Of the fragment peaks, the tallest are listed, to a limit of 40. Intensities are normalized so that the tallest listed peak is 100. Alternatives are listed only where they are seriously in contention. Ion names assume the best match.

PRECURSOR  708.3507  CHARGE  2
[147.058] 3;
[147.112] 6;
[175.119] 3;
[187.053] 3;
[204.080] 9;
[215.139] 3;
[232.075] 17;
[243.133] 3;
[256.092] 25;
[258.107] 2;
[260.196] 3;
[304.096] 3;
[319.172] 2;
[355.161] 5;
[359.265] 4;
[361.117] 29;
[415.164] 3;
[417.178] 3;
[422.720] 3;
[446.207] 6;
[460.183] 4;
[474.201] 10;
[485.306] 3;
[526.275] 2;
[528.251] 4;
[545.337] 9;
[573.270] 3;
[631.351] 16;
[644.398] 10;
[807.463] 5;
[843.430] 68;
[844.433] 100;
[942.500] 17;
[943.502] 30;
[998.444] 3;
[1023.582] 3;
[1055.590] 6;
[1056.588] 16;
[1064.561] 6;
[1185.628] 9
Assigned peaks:
- 175.119: y1 +R
- 319.172: y3 +SG
- 631.351: y6 +VNV
- 843.430: y8 +PD
- 942.500: y9 +V
- 1055.590: y10 +I
- 232.075: b2 +GC[+71.0371]
- 361.117: b3 +E
- 474.201: b4 +I
- 573.270: b5 +V
- 204.080: a2
- 446.207: a4
- 417.178: internal-C[+71.0371]EI
Assignment: GC[+71.0371]EIVPDVNVSGR (prob. 75%)
Neutral mass: 1414.687 Da

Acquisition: Sample: Mus musculus. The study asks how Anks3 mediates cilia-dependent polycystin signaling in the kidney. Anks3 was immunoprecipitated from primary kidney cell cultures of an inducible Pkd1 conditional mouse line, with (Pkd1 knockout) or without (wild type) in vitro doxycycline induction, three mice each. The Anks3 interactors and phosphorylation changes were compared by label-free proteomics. Conditions of this sample: strain: Pkd1 flox/flox; Pax8rtTA; TetOCre; material: primary kidney cell culture; extract: anti-Anks3 immunoprecipitate, 75 kDa gel band. Enzymatic digestion was performed using trypsin. Recorded on Q Exactive Plus.